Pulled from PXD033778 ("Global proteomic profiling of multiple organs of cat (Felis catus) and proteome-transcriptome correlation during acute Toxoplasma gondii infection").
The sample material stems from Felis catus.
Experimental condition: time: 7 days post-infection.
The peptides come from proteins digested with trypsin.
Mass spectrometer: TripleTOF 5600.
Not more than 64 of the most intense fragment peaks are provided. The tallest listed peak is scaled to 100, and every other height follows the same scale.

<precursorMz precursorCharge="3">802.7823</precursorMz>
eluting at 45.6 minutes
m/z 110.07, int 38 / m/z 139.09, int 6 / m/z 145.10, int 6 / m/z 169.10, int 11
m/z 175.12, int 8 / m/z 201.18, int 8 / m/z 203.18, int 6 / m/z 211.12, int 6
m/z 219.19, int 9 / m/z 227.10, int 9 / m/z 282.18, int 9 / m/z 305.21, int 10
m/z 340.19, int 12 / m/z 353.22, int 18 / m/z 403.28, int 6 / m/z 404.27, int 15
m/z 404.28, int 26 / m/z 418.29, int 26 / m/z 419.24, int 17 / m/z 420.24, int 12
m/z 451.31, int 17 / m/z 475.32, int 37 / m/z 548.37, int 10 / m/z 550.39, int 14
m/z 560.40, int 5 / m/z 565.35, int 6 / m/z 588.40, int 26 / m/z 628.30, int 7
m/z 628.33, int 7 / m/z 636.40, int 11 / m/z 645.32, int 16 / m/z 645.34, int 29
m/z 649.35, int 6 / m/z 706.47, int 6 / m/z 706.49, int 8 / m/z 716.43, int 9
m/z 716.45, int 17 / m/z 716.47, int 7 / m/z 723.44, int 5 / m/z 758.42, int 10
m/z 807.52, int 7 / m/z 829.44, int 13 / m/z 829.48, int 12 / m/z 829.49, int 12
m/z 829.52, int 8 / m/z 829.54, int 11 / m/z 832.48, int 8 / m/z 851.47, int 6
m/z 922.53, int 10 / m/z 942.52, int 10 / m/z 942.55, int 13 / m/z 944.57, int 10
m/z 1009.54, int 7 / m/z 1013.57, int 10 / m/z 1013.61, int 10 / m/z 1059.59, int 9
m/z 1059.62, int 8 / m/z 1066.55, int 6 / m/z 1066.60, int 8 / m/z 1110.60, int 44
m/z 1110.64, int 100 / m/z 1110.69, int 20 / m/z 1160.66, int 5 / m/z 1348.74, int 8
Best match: [iTRAQ8plex]-VAIQLNDTHPALAIPELMR
Posterior probability: 99%
Modifications: an iTRAQ 8-plex tag on the N-terminus; Chemical formula: C100[13C]7H180N29[15N]O30S; Calculated monoisotopic mass: 2405.3408 Da; Mass error: -6.5 ppm; Matched intensity: 50%; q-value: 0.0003; From protein: Alpha-1,4 glucan phosphorylase (PYGL, A0ABI7WQR6); Protein's organism: Felis catus; Neutral mass: 2405.325 Da; Order taken from the database: N6-D7, T8-H9, P15-E16, L17-M18
Peak identities:
m/z 110.07, int 38, assignment immonium H / m/z 139.09, int 6, assignment unassigned / m/z 145.10, int 6, assignment unassigned / m/z 169.10, int 11, assignment PA internal
m/z 175.12, int 8, assignment y1 / m/z 201.18, int 8, assignment unassigned / m/z 203.18, int 6, assignment unassigned / m/z 211.12, int 6, assignment unassigned
m/z 219.19, int 9, assignment unassigned / m/z 227.10, int 9, assignment PE internal / m/z 282.18, int 9, assignment PAL internal / m/z 305.21, int 10, assignment intact tag
m/z 340.19, int 12, assignment IPE internal / m/z 353.22, int 18, assignment PALA internal / m/z 403.28, int 6, assignment unassigned / m/z 404.27, int 15, assignment unassigned
m/z 404.28, int 26, assignment b1 / m/z 418.29, int 26, assignment unassigned / m/z 419.24, int 17, assignment y3 / m/z 420.24, int 12, assignment unassigned
m/z 451.31, int 17, assignment unassigned / m/z 475.32, int 37, assignment b2 / m/z 548.37, int 10, assignment unassigned / m/z 550.39, int 14, assignment unassigned
m/z 560.40, int 5, assignment a3 / m/z 565.35, int 6, assignment unassigned / m/z 588.40, int 26, assignment b3 / m/z 628.30, int 7, assignment y5-NH3
m/z 628.33, int 7, assignment unassigned / m/z 636.40, int 11, assignment unassigned / m/z 645.32, int 16, assignment unassigned / m/z 645.34, int 29, assignment y5
m/z 649.35, int 6, assignment unassigned / m/z 706.47, int 6, assignment unassigned / m/z 706.49, int 8, assignment unassigned / m/z 716.43, int 9, assignment unassigned
m/z 716.45, int 17, assignment unassigned / m/z 716.47, int 7, assignment b4 / m/z 723.44, int 5, assignment unassigned / m/z 758.42, int 10, assignment y6
m/z 807.52, int 7, assignment unassigned / m/z 829.44, int 13, assignment y7 / m/z 829.48, int 12, assignment unassigned / m/z 829.49, int 12, assignment unassigned
m/z 829.52, int 8, assignment unassigned / m/z 829.54, int 11, assignment b5 / m/z 832.48, int 8, assignment unassigned / m/z 851.47, int 6, assignment unassigned
m/z 922.53, int 10, assignment unassigned / m/z 942.52, int 10, assignment unassigned / m/z 942.55, int 13, assignment y8 / m/z 944.57, int 10, assignment unassigned
m/z 1009.54, int 7, assignment unassigned / m/z 1013.57, int 10, assignment y9 / m/z 1013.61, int 10, assignment unassigned / m/z 1059.59, int 9, assignment unassigned
m/z 1059.62, int 8, assignment unassigned / m/z 1066.55, int 6, assignment unassigned / m/z 1066.60, int 8, assignment unassigned / m/z 1110.60, int 44, assignment unassigned
m/z 1110.64, int 100, assignment y10 / m/z 1110.69, int 20, assignment unassigned / m/z 1160.66, int 5, assignment unassigned / m/z 1348.74, int 8, assignment y12